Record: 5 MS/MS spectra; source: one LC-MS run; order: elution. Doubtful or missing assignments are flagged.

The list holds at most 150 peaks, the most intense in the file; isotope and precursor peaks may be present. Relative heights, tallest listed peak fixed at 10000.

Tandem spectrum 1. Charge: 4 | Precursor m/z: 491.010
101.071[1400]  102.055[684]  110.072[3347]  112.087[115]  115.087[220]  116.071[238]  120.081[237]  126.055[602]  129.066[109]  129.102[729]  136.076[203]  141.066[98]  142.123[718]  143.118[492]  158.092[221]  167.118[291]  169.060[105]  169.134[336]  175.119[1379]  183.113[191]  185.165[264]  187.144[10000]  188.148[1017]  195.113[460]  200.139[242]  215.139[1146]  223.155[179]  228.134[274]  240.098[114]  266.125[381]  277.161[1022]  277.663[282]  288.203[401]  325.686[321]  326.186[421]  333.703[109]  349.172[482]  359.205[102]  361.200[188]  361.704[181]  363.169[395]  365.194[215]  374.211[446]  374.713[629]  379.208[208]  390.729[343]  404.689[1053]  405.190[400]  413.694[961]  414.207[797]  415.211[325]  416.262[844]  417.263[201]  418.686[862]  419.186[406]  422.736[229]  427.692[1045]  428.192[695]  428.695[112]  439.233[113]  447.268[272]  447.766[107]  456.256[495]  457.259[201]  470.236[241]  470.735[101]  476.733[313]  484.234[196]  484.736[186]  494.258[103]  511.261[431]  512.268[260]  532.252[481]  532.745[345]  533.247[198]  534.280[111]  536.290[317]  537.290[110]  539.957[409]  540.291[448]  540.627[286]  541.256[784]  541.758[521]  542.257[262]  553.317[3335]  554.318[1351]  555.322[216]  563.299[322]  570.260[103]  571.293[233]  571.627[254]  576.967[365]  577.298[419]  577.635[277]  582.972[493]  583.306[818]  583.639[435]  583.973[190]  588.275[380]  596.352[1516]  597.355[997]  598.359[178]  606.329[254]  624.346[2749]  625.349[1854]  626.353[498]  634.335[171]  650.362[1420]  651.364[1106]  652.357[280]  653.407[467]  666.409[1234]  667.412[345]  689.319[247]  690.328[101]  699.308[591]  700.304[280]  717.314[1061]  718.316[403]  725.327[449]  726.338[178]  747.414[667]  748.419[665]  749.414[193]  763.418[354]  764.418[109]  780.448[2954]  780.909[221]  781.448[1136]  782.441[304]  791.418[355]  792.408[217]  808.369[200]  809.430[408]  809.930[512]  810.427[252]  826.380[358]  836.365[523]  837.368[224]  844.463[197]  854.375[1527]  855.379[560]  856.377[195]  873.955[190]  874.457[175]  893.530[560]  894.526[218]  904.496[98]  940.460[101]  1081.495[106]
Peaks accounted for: y1 (175.119); y2 (288.203); y3 (416.262); y4 (553.317); y4²⁺ (277.161); y5 (666.409); y5²⁺ (333.703); y6 (780.448); y6²⁺ (390.729); y7 (893.530); y7²⁺ (447.268); y13²⁺ (780.909); y14²⁺ (809.430); y14³⁺ (539.957); y15²⁺ (873.955); y15³⁺ (582.972); b2 (215.139); y1-NH3 (158.092); y4-NH3 (536.290); y6-NH3 (763.418); a2 (187.144); int(IN-CO) (200.139); int(IN) (228.134); int(HQ) (266.125); int(HIN) (365.194); int(IHQ) (379.208); Q immonium (101.071); E immonium (102.055); H immonium (110.072); R-NH3 immonium (112.087); a2 iso1 (188.148); y4²⁺ iso1 (277.663); y3 iso1 (417.263); y7²⁺ iso1 (447.766); y4-NH3 iso1 (537.290); y14³⁺ iso1 (540.291); y14³⁺ iso2 (540.627); y4 iso1 (554.318); y4 iso2 (555.322); y15³⁺ iso1 (583.306); y15³⁺ iso2 (583.639); y15³⁺ iso3 (583.973); y5 iso1 (667.412); y6-NH3 iso1 (764.418); y6 iso1 (781.448); y14²⁺ iso1 (809.930); y14²⁺ iso2 (810.427); y15²⁺ iso1 (874.457); y7 iso1 (894.526)
Proposed sequence: TIEGSGRTEHINIHQLR - 0.90
Protein: Hematopoietic lineage cell-specific protein (HCLS1, P14317)
Measured neutral mass: 1960.011 Da
Stretches of unproven order: T1-I2, S5-H10

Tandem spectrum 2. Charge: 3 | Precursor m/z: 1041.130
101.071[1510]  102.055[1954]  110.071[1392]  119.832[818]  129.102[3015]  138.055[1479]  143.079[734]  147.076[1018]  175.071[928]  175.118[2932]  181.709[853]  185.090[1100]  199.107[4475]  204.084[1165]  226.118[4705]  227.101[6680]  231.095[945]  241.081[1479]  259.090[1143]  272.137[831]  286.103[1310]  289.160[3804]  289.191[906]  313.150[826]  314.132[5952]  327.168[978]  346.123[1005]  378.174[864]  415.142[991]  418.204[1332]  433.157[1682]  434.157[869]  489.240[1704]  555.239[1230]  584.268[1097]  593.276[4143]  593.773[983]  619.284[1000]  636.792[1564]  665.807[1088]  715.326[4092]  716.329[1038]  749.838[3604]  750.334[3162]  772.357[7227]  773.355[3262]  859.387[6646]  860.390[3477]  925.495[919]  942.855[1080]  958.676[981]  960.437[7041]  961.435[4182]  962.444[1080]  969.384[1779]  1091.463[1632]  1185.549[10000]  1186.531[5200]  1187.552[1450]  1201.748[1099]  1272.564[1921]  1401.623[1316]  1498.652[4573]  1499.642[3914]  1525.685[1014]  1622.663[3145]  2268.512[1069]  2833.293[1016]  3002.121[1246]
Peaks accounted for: y1 (175.118); y2 (289.160); y3 (418.204); y4 (489.240); y6 (715.326); y7 (772.357); y8 (859.387); y9 (960.437); y11 (1185.549); y11²⁺ (593.276); y12 (1272.564); y12²⁺ (636.792); y13 (1401.623); y14 (1498.652); y14²⁺ (749.838); b2 (175.071); b4 (433.157); b9 (969.384); b15 (1622.663); y2-NH3 (272.137); y7-NH3²⁺ (378.174); y11-H2O²⁺ (584.268); b3-H2O (286.103); b4-H2O (415.142); a2 (147.076); int(SP) (185.090); int(PE-CO) (199.107); int(PQ) (226.118); int(PE) (227.101); int(EE-CO) (231.095); int(EE-H2O) (241.081); int(EE) (259.090); int(SPQ) (313.150); int(PES) (314.132); int(PQT) (327.168); int(SEE) (346.123); int(PAQEE) (555.239); Q immonium (101.071); E immonium (102.055); H immonium (110.071); b4 iso1 (434.157); y11²⁺ iso1 (593.773); y6 iso1 (716.329); y14²⁺ iso1 (750.334); y7 iso1 (773.355); y8 iso1 (860.390); y9 iso1 (961.435); y9 iso2 (962.444)
Proposed sequence: SSEEVDGQHPAQEEVPESPQTSGPEAENR via the M+1 peak - 0.90
Protein: CapZ-interacting protein (RCSD1, Q6JBY9)
Measured neutral mass: 3120.368 Da (M+1 peak)
Stretches of unproven order: V5-H9, P10-V15, P19-Q20, P24-E25

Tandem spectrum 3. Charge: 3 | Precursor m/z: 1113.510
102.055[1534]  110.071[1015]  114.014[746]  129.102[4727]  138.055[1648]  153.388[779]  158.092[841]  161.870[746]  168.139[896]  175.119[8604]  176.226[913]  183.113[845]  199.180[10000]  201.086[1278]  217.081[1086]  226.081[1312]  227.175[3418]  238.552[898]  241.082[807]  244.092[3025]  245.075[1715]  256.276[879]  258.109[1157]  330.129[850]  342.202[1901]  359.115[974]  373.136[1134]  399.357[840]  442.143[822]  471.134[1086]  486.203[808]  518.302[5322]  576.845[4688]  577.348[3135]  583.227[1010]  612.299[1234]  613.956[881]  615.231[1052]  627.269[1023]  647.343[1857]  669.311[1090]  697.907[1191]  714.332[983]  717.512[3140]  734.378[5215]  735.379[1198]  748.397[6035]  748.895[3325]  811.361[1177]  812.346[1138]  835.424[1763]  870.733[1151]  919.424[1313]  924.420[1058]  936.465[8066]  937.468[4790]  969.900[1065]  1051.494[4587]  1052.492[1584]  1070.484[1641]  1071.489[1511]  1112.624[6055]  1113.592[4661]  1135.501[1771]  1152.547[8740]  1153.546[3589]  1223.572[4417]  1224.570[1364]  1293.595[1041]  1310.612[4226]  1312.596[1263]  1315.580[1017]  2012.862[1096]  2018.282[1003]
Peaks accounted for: y1 (175.119); y4 (518.302); y5 (647.343); y6 (734.378); y7 (835.424); y8 (936.465); y9 (1051.494); y10 (1152.547); y11 (1223.572); y11²⁺ (612.299); y12 (1310.612); y20²⁺ (1070.484); y24²⁺ (1312.596); b2 (227.175); b3 (342.202); b6 (714.332); y1-NH3 (158.092); y12-NH3 (1293.595); b8-NH3 (924.420); a2 (199.180); int(EA) (201.086); int(ES) (217.081); int(EN-H2O) (226.081); int(EN) (244.092); int(DE) (245.075); int(QE) (258.109); int(EAE) (330.129); int(ENE) (373.136); E immonium (102.055); y6 iso1 (735.379); y8 iso1 (937.468); y9 iso1 (1052.492); y10 iso1 (1153.546); y11 iso1 (1224.570)
Proposed sequence: LLDENENLQEKEGGEAEESATDTTSETNKR via the M+1 peak - 0.90
Protein: Phosphoprotein associated with glycosphingolipid-enriched microdomains 1 (PAG1, Q9NWQ8)
Measured neutral mass: 3337.508 Da (M+1 peak)
Stretches of unproven order: E4-E6, N7-E10, K11-E18, T27-K29

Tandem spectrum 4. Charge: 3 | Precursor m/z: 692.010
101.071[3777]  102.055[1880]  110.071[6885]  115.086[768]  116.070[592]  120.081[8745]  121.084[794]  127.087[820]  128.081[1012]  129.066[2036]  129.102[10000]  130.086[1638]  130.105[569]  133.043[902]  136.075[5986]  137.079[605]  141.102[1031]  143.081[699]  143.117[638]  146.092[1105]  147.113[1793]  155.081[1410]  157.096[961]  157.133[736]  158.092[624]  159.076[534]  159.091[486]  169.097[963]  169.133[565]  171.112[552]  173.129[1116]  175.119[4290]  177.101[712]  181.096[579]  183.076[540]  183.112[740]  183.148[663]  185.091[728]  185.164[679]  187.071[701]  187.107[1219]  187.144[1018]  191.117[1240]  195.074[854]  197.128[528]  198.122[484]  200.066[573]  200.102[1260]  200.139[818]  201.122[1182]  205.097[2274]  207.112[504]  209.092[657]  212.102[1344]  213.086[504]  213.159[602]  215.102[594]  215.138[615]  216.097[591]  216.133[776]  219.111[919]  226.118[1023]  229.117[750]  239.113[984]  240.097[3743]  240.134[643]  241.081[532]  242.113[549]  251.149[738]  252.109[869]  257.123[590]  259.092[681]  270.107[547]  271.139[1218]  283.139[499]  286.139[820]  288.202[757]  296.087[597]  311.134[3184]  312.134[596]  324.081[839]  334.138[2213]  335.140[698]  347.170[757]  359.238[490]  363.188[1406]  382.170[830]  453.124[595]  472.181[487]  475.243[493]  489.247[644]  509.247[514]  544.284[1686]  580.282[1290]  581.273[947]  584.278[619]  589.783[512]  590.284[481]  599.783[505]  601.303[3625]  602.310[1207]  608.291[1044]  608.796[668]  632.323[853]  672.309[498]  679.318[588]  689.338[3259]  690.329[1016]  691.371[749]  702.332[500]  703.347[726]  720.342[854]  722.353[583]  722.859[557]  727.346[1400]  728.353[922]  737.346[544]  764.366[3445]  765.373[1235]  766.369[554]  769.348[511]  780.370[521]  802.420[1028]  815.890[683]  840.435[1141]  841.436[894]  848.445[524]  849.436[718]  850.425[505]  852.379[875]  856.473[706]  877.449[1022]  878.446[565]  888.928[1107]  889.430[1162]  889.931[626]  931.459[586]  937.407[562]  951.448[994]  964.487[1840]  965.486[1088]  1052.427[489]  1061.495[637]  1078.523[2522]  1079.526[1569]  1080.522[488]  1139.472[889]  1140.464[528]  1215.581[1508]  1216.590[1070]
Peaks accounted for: y1 (175.119); y5 (544.284); y6 (601.303); y7 (764.366); y8 (877.449); y9 (964.487); y10 (1078.523); y11 (1215.581); y11²⁺ (608.291); b2 (257.123); y1-NH3 (158.092); y6-NH3 (584.278); y10-NH3 (1061.495); y11-NH3²⁺ (599.783); b2-H2O (239.113); b2-NH3 (240.097); b3-NH3 (311.134); b4-NH3 (382.170); b5-H2O (509.247); b6-H2O (580.282); b7-H2O (727.346); b8-H2O (840.435); b9-H2O²⁺ (489.247); b11-H2O²⁺ (589.783); a1 (101.071); int(AA-CO) (115.086); int(GP-CO) (127.087); int(AA) (143.081); int(GP) (155.081); int(GT) (159.076); int(SL-CO) (173.129); int(SL-H2O) (183.112); int(AF-CO) (191.117); int(QA) (200.102); int(SL) (201.122); int(GPG) (212.102); int(TN) (216.097); int(AF) (219.111); int(IH) (251.149); int(HN) (252.109); int(QAA) (271.139); int(QAF) (347.170); H immonium (110.071); F immonium (120.081); Y immonium (136.075); F immonium iso1 (121.084); Y immonium iso1 (137.079); b3-NH3 iso1 (312.134); b11-H2O²⁺ iso1 (590.284); y6 iso1 (602.310); y11²⁺ iso1 (608.796); b7-H2O iso1 (728.353); y7 iso1 (765.373); b8-H2O iso1 (841.436); y8 iso1 (878.446); y9 iso1 (965.486); y10 iso1 (1079.526); y10 iso2 (1080.522); y11 iso1 (1216.590)
Proposed sequence: QQAAQAFIHNSLYGPGTNR via the M+1 peak - 0.90
Protein: U3 small nucleolar RNA-associated protein NOL7 (NOL7, Q9UMY1)
Measured neutral mass: 2073.008 Da (M+1 peak)
Stretches of unproven order: A3-I8, P15-N18

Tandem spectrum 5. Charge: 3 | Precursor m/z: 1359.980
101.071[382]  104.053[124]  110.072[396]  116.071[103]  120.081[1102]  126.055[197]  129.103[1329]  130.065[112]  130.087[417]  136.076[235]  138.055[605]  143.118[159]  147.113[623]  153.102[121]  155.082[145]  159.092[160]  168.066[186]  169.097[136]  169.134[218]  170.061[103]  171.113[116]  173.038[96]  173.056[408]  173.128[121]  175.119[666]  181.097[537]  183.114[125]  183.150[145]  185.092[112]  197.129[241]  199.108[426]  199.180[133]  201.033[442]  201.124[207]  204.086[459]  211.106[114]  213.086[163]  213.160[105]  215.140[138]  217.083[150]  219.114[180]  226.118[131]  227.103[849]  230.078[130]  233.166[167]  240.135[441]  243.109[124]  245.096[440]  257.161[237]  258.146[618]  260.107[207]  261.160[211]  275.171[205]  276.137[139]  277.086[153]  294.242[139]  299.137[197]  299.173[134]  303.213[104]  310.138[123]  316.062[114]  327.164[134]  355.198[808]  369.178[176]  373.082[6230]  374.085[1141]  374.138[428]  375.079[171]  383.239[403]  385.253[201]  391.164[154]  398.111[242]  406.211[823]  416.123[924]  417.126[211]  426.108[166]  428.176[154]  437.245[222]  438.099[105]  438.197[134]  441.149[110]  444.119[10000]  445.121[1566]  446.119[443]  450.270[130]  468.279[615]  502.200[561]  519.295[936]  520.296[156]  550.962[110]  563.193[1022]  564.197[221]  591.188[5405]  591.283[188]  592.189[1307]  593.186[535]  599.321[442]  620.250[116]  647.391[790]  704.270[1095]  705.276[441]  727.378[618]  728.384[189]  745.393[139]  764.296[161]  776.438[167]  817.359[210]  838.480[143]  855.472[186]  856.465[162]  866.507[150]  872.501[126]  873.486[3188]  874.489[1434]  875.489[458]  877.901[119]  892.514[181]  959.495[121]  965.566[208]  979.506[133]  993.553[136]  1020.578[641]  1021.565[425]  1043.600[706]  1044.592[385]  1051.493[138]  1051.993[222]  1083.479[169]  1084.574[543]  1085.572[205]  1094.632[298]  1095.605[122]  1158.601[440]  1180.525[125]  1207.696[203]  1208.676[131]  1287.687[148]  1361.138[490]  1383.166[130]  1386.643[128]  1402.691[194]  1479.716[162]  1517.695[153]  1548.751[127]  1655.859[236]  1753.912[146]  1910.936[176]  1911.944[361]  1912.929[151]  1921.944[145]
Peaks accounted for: y1 (147.113); y2 (275.171); y3 (406.211); y4 (519.295); y5 (647.391); y6 (776.438); y7 (873.486); y7²⁺ (437.245); y9 (1043.600); y10 (1158.601); y11 (1287.687); y12 (1402.691); y13 (1517.695); y1-H2O (129.103); y1-NH3 (130.087); y2-H2O (257.161); y2-NH3 (258.146); y7-H2O (855.472); y7-NH3 (856.465); y20-H2O²⁺ (1180.525); y34-NH3²⁺ (1921.944); b18-NH3 (1910.936); b25-H2O²⁺ (1386.643); Q immonium (101.071); M immonium (104.053); F immonium (120.081); y4 iso1 (520.296); y7 iso1 (874.489); y7 iso2 (875.489); b18-NH3 iso1 (1911.944)
Proposed sequence: C[+57.0215]GDGAFLLTTTPRPVIVEPMEQFDDEDGLPEKLMQK via the M+1 peak - 0.50; else C[+57.0215]GDGAFLLTTTPRPVIVEPMEQ[+0.9840]FDDEDGLPEKLMQK - 0.40
Either deamidation, or the instrument picked a heavier isotope.
Protein: Paraspeckle component 1 (PSPC1, Q8WXF1)
Measured neutral mass: 4076.918 Da (M+1 peak)

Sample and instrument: The sample comes from Homo sapiens. Recorded for this sample: material: peripheral blood mononuclear cells; treatment: inflammatory stimulation plus dexamethasone; extract: nuclear proteins; method: Q Exactive LC-MS/MS. Protease for the digest: trypsin. The technique used to fragment the peptides was HCD.